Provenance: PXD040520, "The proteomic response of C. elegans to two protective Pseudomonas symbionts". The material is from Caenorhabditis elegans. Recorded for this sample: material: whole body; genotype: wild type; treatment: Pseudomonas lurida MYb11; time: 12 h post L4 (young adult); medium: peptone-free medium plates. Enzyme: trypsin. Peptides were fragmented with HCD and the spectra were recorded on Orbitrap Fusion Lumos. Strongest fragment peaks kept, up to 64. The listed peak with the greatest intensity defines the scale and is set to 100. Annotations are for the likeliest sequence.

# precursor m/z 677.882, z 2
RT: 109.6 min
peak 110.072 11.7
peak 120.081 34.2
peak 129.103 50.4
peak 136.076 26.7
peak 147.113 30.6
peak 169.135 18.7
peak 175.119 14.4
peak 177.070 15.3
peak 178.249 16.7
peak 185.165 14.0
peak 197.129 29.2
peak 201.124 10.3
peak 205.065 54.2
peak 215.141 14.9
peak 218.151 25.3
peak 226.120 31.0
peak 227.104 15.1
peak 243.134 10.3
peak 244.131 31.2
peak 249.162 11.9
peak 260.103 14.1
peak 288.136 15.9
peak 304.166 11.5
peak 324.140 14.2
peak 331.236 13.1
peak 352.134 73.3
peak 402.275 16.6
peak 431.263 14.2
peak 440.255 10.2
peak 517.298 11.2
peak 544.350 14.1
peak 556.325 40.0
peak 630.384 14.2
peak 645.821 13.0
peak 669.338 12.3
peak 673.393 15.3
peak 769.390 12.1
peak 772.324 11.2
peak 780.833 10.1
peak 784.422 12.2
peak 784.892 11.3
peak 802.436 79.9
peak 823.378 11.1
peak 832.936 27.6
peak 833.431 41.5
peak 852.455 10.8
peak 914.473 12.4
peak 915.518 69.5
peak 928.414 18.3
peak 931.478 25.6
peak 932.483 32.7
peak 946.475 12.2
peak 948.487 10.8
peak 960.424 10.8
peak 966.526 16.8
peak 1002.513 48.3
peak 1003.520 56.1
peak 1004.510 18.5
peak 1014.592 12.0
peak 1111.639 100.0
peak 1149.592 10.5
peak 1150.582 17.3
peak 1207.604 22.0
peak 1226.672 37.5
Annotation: y1 = 147.11, y4 = 431.26, y5 = 544.35, y6 = 673.39, y7 = 802.44, y8 = 915.52, y9 = 1014.59, y10 = 1111.64, y10 2+ = 556.33, y11 = 1226.67, b2 = 244.13, b4 = 440.26, y1-H2O = 129.10, y7-H2O = 784.42, b2-H2O = 226.12, b2-NH3 = 227.10
Suggested sequence: KDPVLEELGNLK 99%
Modifications: none; Theoretical neutral mass: 1353.7504 Da; Explained intensity: 37%; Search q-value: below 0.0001
Looks chimeric with: M[+15.9949]GFAEGDLDALAK [z=2] - b2 = 205.07, y2 = 218.15, y3 = 331.24, b3 = 352.13, y4 = 402.28, y5 = 517.30, y6 = 630.38, y9 = 931.48, y10 = 1002.51, y11 = 1149.59